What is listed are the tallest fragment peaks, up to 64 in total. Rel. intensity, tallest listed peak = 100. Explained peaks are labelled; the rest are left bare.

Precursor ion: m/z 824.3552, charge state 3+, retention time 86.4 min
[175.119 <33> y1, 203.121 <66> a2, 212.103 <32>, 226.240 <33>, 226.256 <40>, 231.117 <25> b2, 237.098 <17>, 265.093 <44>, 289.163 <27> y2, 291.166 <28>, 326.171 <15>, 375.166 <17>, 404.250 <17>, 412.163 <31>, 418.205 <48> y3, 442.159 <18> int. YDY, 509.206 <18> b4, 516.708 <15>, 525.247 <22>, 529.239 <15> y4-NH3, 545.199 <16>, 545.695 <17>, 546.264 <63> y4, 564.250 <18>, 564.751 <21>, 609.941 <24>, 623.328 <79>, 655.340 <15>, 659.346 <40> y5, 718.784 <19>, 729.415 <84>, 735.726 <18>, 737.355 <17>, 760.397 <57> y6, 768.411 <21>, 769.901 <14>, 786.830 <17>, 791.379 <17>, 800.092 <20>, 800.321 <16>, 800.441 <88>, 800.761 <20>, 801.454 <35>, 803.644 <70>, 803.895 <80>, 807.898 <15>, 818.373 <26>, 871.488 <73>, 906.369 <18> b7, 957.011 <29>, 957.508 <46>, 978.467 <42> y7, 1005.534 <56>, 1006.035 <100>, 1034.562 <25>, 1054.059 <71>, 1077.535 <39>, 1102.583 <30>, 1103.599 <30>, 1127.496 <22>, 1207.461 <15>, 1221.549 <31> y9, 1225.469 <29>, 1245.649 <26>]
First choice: MVYDYYASGAEDQW(diox)TLQENR
Conf.: 90%
Other contenders: none close
Modified residues: dioxidation on W14 | Theoretical neutral mass: 2470.0383 Da | Precursor mass error: +2.2 ppm | Share of listed intensity explained: 23% | Cleavages seen: 11 of 19 | Measured neutral mass: 2470.044 Da | Stretches of unproven order: M1-V2, Y3-D4, Y5-A7, S8-E11, D12-Q13

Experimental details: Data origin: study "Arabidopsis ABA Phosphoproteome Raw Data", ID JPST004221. Taxon: Arabidopsis thaliana. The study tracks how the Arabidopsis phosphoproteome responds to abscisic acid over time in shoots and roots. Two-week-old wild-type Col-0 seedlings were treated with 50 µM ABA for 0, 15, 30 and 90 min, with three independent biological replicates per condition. The sample: strain: Col-0; genotype: wild type; material: shoot; treatment: abscisic acid (ABA); dose: 50 µM; time: 90 min; extract: phosphopeptide enrichment (HAMMOC). Digestion was done with trypsin. The spectra come from Q Exactive, and fragmentation was by HCD.